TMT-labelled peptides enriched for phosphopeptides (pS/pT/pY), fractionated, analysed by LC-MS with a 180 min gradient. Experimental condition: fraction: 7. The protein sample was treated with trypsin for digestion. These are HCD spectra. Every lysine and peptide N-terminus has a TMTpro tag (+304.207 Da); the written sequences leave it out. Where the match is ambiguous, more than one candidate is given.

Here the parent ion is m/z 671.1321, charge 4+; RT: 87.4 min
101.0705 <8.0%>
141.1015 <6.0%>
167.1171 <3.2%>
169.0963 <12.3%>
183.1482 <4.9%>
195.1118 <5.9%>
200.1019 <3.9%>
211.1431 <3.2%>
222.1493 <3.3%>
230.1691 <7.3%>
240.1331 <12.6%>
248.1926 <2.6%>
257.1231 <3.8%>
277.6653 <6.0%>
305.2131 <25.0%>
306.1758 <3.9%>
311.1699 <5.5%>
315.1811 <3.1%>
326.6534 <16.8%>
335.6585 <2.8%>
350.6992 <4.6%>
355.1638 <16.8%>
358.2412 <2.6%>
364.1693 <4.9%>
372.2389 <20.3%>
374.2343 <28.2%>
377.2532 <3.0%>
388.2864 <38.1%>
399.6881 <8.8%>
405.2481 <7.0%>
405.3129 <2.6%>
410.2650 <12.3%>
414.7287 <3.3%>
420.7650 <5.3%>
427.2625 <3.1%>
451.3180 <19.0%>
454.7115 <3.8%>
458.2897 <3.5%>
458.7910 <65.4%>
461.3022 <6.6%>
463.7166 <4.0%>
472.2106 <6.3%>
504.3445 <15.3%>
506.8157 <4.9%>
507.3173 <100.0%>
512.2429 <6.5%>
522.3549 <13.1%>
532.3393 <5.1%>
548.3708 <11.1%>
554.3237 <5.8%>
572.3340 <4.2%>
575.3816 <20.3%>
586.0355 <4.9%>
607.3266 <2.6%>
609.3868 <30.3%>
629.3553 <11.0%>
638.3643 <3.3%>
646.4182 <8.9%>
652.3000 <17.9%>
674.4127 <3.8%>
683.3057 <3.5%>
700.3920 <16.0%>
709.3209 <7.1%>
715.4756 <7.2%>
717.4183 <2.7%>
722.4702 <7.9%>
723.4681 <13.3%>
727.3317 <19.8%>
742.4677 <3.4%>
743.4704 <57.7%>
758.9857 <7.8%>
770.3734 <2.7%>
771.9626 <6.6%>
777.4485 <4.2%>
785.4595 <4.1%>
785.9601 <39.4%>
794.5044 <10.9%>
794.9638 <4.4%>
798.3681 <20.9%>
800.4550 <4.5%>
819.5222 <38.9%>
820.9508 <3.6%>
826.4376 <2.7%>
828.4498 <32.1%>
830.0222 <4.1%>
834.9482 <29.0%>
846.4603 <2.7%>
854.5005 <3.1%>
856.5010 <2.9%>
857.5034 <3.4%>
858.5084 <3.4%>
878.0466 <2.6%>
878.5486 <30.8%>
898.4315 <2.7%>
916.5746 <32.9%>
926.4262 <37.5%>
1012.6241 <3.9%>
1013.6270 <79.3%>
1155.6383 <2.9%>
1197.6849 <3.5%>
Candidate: S(ph)PTGAQPAAAKPPPLSAK
Probability: 0.99
Chemical formula: C99[13C]21H201N24[15N]6O35P
Bond coverage: 15 of 17
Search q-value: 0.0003
Precursor neutral mass: 2680.499 Da
Order not fixed by the main ion series: P2-G4
Fragment ions: 101.0705 = imm(Q) | 141.1015 = internal PA-CO | 167.1171 = internal PP-CO | 169.0963 = internal PA | 183.1482 = internal PL-CO | 195.1118 = internal PP | 200.1019 = internal AQ | 211.1431 = internal PL | 240.1331 = internal PAA | 257.1231 = internal GAQ | 305.2131 = tag ion | 311.1699 = internal PAAA | 405.2481 = internal PPPL | 410.2650 = y5 2+ | 451.3180 = y1 | 458.7910 = y6 2+ | 472.2106 = b1 | 504.3445 = y2-H2O | 507.3173 = y7 2+ | 522.3549 = y2 | 572.3340 = b3-H3PO4 | 575.3816 = internal AAK | 586.0355 = y12 3+ | 609.3868 = y3 | 629.3553 = b4-H3PO4 | 646.4182 = internal AAAK | 652.3000 = b3-H2O | 700.3920 = b5-H3PO4 | 709.3209 = b4-H2O | 722.4702 = y4 | 723.4681 = y8 2+ | 727.3317 = b4 | 743.4704 = internal PAAAK | 758.9857 = y9 2+ | 770.3734 = a5 | 785.9601 = b11-H3PO4 2+ | 794.5044 = y10 2+ | 798.3681 = b5 | 819.5222 = y5 | 826.4376 = b11-NH3 2+ | 828.4498 = b6-H3PO4 | 830.0222 = y11 2+ | 834.9482 = b11 2+ | 878.5486 = y12 2+ | 898.4315 = a6 | 916.5746 = y6 | 926.4262 = b6 | 1013.6270 = y7